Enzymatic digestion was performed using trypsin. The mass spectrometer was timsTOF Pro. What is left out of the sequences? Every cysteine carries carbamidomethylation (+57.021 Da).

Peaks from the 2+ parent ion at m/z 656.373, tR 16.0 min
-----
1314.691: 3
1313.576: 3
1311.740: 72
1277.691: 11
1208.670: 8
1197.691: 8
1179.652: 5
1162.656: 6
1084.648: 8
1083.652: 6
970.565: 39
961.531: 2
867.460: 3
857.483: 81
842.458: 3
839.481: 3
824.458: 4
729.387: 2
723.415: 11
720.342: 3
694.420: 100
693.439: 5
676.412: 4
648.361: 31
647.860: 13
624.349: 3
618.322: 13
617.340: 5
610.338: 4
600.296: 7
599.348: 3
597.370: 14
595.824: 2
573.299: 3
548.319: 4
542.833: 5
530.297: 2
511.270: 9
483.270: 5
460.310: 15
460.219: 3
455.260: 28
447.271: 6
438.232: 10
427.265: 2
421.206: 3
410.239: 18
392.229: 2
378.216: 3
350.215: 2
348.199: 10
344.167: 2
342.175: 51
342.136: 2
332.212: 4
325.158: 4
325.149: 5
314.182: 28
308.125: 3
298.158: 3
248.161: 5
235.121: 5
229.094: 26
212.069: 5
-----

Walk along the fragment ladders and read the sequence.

Precursor neutral mass is 1310.731 Da (m/z 656.373, charge state 2+).

y ions: C-terminus first, starting mass water plus a proton (19.018):
y2 248.161: +229.143 = a gap consistent with K + T
y4 460.310: +212.149 = a gap consistent with L/I + V
y5 597.370: +137.060 = H
y6 694.420: +97.050 = P
y7 857.483: +163.063 = Y
y8 970.565: +113.082 = L/I
y9 1083.652: +113.087 = L/I
y10 1197.691: +114.039 = N
MH+ - last y ion: 114.05 = N

Take a proton (1.007) as the start and read the b series from the N-terminus:
b2 229.094: +228.087 = a gap consistent with M + P, or N + N
b3 342.175: +113.081 = L/I
b4 455.260: +113.085 = L/I
b5 618.322: +163.062 = Y

That gives NNLLYPH[gap 212.149][gap 229.143]; these steps do not settle the rest. Leu and Ile weigh the same, so both are written L.

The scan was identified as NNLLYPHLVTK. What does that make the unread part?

LV accounts for the 212.149 gap (calc. 212.152).
TK accounts for the 229.143 gap (calc. 229.143).
Calculated mass 1310.735 Da; observed 1310.731 Da.

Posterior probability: 0.99
Fragment annotation: 248.161 -> y2+ | 460.310 -> y4+ | 597.370 -> y5+ | 694.420 -> y6+ | 857.483 -> y7+ | 970.565 -> y8+ | 1083.652 -> y9+ | 1197.691 -> y10+ | 599.348 -> y10++ | 229.094 -> b2+ | 342.175 -> b3+ | 455.260 -> b4+ | 618.322 -> b5+ | 676.412 -> y6-H2O+ | 839.481 -> y7-H2O+ | 212.069 -> b2-NH3+ | 325.149 -> b3-NH3+ | 438.232 -> b4-NH3+ | 314.182 -> a3+ | 427.265 -> a4+ | 647.860 -> precursor-NH3++ | 1311.740 -> precursor+ | 348.199 -> int(PHL) | 350.215 -> int(HLV) | 447.271 -> int(PHLV) | 548.319 -> int(PHLVT)